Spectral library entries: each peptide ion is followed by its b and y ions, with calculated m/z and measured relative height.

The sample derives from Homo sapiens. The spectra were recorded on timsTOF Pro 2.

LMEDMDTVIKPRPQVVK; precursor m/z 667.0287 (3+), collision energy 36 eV
245.13 68 b2
570.36 37 y5
632.91 93 y11^2+
690.42 41 y12^2+
755.94 79 y13^2+
813.46 66 y14^2+
823.51 100 y7
877.45 92 b15^2+
877.98 75 y15^2+
943.50 62 y16^2+
951.61 49 y8
1064.69 35 y9
1163.76 34 y10

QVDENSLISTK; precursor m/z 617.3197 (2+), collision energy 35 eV
248.16 34 y2
335.19 37 y3
343.16 39 b3
448.28 100 y4
561.36 35 y5
648.39 22 y6
673.28 24 b6
762.44 42 y7
891.48 29 y8
1006.51 28 y9
1105.57 23 y10

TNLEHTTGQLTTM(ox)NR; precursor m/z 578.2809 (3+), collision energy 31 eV
399.19 80 b7^2+
491.73 100 b9^2+
537.24 94 y4
569.78 76 y10^2+
598.80 35 b11^2+
638.29 46 y5
638.31 90 y11^2+
649.32 65 b12^2+
696.33 27 b6
702.83 68 y12^2+
751.38 5 y6
759.37 68 y13^2+
797.38 45 b7
854.40 44 b8
936.46 49 y8
982.46 27 b9
1095.54 53 b10

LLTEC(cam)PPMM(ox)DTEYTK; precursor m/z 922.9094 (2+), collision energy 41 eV
457.27 54 b4
617.30 100 b5
641.31 65 y5
714.35 93 b6
756.34 50 y6
1228.52 64 y10

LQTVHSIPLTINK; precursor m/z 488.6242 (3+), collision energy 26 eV
242.15 51 b2
261.16 77 y2
290.17 44 b5^2+
333.68 74 b6^2+
343.22 100 y6^2+
374.24 58 y3
475.29 50 y4
511.80 77 y9^2+
545.82 41 b10^2+
561.34 58 y10^2+
579.32 47 b5
588.37 62 y5
611.86 69 y11^2+
666.36 77 b6
675.89 62 y12^2+
685.42 92 y6
779.44 72 b7
798.51 50 y7
876.49 49 b8
885.54 36 y8
1022.60 46 y9

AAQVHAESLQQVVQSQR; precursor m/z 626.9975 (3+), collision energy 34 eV
271.14 25 b3
303.18 58 y2
370.21 22 b4
390.21 20 y3
454.24 43 b9^2+
486.76 49 y8^2+
507.27 33 b5
518.26 74 b10^2+
518.27 26 y4
578.30 52 b6
582.29 7 b11^2+
617.34 100 y5
631.83 57 b12^2+
681.36 31 b13^2+
707.35 6 b7
716.40 57 y6
794.38 20 b8
844.46 36 y7
904.47 20 y16^2+
907.46 33 b9
972.52 17 y8
1035.52 49 b10
1163.58 16 b11